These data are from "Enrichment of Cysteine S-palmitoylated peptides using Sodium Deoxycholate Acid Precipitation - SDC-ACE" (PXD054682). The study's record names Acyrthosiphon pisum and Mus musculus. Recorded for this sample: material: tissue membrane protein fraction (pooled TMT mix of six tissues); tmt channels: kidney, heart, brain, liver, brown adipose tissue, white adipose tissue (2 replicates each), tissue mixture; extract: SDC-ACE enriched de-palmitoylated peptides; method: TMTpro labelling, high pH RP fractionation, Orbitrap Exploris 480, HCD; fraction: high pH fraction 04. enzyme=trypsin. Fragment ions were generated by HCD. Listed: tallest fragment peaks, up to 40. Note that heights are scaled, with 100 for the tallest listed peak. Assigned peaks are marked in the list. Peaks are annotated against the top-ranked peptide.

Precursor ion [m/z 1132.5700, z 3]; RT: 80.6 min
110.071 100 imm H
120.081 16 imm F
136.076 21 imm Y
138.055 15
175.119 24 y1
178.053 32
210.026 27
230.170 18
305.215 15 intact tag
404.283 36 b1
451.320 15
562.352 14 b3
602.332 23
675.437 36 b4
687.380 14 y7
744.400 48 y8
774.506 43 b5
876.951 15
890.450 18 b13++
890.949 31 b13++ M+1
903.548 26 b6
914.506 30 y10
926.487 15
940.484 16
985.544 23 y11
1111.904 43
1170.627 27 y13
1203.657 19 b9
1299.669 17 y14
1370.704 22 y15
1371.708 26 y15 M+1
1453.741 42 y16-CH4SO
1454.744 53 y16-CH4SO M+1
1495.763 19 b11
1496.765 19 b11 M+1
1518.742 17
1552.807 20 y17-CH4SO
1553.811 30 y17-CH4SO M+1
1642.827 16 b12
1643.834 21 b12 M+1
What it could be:
1) (tmtpro)-VTGLVEGNEYEFHVM(ox)AENAAGIGPASGISR (confidence 99%)
Monoisotopic mass: 3394.6788 Da
Precursor mass error: +2.8 ppm
Intensity explained: 78%
Cleavages seen: 17 of 29
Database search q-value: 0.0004
Source protein: Titin (Ttn, A2ASS6)
Species: Mus musculus
Residues the ladder does not order: T2-G3, G7-E9, Y10-E11, V14-M15, N18-A19, G21-I22, P24-S29